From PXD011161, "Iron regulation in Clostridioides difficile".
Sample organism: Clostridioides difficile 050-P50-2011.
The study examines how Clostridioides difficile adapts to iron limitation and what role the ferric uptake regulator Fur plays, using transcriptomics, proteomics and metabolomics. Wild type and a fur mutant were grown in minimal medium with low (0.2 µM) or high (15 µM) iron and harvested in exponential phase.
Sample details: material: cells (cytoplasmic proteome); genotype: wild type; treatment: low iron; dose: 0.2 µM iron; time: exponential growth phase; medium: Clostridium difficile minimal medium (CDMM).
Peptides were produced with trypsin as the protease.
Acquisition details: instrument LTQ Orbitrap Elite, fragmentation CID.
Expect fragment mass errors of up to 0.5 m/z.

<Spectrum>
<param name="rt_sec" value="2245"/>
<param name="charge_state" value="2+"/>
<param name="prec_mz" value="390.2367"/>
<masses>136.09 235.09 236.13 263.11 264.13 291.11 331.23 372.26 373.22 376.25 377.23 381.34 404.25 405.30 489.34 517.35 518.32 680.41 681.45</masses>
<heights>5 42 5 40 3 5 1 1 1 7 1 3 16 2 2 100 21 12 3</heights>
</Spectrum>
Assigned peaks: y3 at 291.11, y4 at 404.25, y5 at 517.35, y6 at 680.41, b2 at 263.11, b3 at 376.25, b4 at 489.34, a2 at 235.09, precursor-H2O 2+ at 381.34, imm. Y at 136.09, b3 iso1 at 377.23, y4 iso1 at 405.30, y5 iso1 at 518.32, y6 iso1 at 681.45
Likeliest peptide: VYILSGK
Chance of being right: 0.98
Alternatives: none close
Molecular formula: C37H62N8O10; Precursor mass error: -0.1 ppm; Bond coverage: 4 of 6